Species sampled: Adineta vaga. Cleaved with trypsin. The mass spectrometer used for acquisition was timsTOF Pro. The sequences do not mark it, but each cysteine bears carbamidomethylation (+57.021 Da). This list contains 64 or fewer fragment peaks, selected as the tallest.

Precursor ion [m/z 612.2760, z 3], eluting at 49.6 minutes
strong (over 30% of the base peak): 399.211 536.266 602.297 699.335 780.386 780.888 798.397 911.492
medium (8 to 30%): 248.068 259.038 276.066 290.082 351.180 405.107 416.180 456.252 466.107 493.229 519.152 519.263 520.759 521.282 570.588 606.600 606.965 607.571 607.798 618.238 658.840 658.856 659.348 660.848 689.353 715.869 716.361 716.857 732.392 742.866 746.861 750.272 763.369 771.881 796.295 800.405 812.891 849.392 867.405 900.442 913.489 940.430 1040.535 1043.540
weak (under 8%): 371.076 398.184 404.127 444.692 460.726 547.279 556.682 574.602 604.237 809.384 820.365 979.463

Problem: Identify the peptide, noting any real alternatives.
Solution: DCENIYELVYHSHR
Certainty: 99%

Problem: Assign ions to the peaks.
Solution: a(2) 248.068, b(2) 276.066, int CE 290.082, y(3) 399.211, int CEN 404.127, b(3) 405.107, y(7)^2+ 456.252, b(4) 519.152, y(8)^2+ 520.759, y(4) 536.266, y(9)^2+ 602.297, precursor-17^3+ 606.600, y(10)^2+ 658.840, y(5) 699.335, y(11)^2+ 715.869, y(12)-17^2+ 771.881, y(12)^2+ 780.386, y(6) 798.397, y(7) 911.492, y(8) 1040.535

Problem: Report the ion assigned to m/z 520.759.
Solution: m/z: 520.759 | Ion: y(8)^2+ | Description: the last 8 residues (ELVYHSHR), charge 2+

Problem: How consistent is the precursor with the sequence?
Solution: Against the calculated m/z of 612.2774, the error is -2.3 ppm.